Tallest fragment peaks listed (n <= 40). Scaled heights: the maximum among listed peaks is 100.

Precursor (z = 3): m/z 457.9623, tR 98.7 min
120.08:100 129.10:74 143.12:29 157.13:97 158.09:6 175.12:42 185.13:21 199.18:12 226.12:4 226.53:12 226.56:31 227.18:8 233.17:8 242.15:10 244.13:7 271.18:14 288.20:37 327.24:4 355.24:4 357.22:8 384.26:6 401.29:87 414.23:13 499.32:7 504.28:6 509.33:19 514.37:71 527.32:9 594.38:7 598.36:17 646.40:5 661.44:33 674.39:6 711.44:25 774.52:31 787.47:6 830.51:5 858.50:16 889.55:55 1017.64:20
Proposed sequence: ALGIKDLFIILR [99%]
Mods: none
Elemental formula: C66H114N16O15
Explained intensity: 81%
Bonds covered: 10 of 11
Precursor neutral mass: 1370.865 Da
Annotated peaks:
120.08,F immonium
157.13,a2
158.09,y1-17
175.12,y1
185.13,b2
199.18,II-28 internal
227.18,II internal
233.17,b5-18^2
242.15,b3
244.13,KD internal
271.18,y2-17
288.20,y2
327.24,a4
355.24,b4
357.22,IKD internal
384.26,y3-17
401.29,y3
414.23,GIKD internal
504.28,KDLF internal
509.33,y8^2
514.37,y4
594.38,y10^2
598.36,b6
661.44,y5
711.44,b7
774.52,y6
830.51,a8
858.50,b8
889.55,y7
1017.64,y8

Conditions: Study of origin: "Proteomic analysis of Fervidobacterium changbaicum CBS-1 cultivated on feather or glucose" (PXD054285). Taxonomy: Fervidobacterium changbaicum. Protease: trypsin. Spectra were acquired on Orbitrap Exploris 480.